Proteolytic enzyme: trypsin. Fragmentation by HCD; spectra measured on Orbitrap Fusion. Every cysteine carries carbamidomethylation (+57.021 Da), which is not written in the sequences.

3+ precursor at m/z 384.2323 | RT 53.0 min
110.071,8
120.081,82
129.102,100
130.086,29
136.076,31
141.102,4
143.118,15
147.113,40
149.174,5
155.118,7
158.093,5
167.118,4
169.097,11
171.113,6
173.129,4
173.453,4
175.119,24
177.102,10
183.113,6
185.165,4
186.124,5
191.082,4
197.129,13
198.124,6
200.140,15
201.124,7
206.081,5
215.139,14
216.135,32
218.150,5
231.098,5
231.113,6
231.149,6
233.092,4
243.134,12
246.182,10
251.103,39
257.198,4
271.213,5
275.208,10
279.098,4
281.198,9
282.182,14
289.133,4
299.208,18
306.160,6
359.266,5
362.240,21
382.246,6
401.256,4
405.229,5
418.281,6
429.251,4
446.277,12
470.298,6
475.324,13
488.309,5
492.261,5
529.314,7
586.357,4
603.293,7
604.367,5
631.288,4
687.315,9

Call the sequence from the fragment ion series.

The precursor is at m/z 384.2323, its charge is 3+, and its neutral mass is 1149.675 Da.

Beginning at water plus a proton (19.018), read the y ions from the C-terminus:
y1 147.113: +128.095 = K
y2 275.208: +128.095 = K
y3 362.240: +87.032 = S
y4 475.324: +113.084 = L/I
y5 604.367: +129.043 = E
What is left from the last y ion to MH+: 546.32 = residues left unassigned

b ions: N-terminus first, starting mass one proton (1.007):
b2 186.124: +185.117 = a gap, perhaps G + K
b3 299.208: +113.084 = L/I
b4 446.277: +147.069 = F

From b 446.277, y 604.367 and the neutral mass: 101.05 = T

What the steps support is (185.117 Da)LFTELSKK; they leave the rest open. Read L as L or I.

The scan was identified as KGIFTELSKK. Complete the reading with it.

KG weighs 185.116, for the gap of 185.117.
Whole peptide: calculated 1149.676 Da, measured 1149.675.

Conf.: 99%
Ion assignments:
immonium F	120.081
y1-H2O+	129.102
y1-NH3+	130.086
b3-H2O++	141.102
y1+	147.113
b2-NH3+	169.097
b2+	186.124
y2-H2O+	257.198
a3+	271.213
y2+	275.208
b3-H2O+	281.198
b3-NH3+	282.182
b3+	299.208
y3+	362.240
a4+	418.281
b4-NH3+	429.251
b4+	446.277
y4+	475.324
b5-H2O+	529.314
y5-H2O+	586.357
y5+	604.367